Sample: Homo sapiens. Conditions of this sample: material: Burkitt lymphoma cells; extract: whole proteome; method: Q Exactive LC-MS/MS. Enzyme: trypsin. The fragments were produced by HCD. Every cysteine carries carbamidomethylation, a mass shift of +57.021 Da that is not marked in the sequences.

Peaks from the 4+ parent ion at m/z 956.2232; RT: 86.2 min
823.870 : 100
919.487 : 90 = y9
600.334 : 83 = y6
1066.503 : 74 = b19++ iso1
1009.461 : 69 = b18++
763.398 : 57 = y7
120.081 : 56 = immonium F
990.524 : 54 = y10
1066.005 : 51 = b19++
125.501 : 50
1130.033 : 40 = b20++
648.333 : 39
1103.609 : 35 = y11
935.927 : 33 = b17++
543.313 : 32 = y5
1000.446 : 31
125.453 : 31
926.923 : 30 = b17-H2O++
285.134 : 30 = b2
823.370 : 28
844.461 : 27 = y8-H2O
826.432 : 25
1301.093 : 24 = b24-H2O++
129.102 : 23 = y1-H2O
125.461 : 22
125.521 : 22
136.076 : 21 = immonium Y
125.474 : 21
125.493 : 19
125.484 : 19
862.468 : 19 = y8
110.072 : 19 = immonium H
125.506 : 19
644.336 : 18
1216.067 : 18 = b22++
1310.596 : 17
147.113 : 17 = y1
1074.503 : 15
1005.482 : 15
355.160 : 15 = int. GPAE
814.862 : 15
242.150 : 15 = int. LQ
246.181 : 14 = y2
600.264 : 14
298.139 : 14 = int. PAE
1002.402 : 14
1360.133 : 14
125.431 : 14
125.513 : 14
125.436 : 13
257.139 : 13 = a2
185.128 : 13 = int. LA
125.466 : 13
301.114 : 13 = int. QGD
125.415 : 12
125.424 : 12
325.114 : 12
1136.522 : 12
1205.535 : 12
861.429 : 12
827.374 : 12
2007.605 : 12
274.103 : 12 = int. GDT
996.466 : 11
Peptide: HFACEQNLLSRPDGSASFLQGDTSVLAGVYGPAEVK with an M+1 precursor, fairly high
Modifications: only the fixed ones; Calculated mass: 3819.8526 Da; Cleavages seen: 15 of 35; Organism: Homo sapiens; Stretches of unproven order: H1-F2, A3-S17, G21-D22, T23-V25, P32-E34